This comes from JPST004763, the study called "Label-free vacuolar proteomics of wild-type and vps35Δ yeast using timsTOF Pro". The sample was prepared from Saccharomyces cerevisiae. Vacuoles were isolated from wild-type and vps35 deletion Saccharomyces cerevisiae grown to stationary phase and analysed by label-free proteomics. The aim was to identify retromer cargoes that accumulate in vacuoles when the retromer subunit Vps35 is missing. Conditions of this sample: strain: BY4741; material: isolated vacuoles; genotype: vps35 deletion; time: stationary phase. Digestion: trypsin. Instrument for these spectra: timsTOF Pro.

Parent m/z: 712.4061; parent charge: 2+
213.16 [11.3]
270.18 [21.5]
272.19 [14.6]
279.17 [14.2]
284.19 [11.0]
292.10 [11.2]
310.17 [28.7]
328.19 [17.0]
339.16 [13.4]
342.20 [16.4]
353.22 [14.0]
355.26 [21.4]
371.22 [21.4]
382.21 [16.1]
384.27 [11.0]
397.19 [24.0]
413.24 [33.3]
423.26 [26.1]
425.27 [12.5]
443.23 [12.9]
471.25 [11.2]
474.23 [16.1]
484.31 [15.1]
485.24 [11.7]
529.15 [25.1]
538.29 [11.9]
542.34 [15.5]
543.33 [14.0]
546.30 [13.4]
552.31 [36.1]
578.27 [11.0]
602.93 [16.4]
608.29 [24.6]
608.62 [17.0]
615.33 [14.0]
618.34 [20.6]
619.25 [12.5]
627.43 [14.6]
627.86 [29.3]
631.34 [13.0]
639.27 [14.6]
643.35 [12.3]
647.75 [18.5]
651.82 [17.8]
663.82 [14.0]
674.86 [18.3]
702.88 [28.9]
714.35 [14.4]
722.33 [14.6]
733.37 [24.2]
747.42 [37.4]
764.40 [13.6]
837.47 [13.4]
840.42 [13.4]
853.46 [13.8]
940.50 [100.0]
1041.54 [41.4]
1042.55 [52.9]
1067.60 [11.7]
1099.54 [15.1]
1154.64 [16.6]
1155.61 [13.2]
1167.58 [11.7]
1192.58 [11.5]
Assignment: VAVLTSTSIEIYK (confidence 0.99)
Molecular formula: C65H110N14O21
Error: +0.5 ppm
Share of listed intensity explained: 30%
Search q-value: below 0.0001
Protein: Nucleoporin NUP170 (NUP170, P38181)
Stretches of unproven order: V1-V3, T7-I9, Y12-K13
Ions assigned: b3 (270.18); y2 (310.17); y3 (423.26); b5 (484.31); y4 (552.31); y11-H2O^2+ (618.34); y7 (853.46); y8 (940.50); y9 (1041.54); y9 iso1 (1042.55); y10 (1154.64)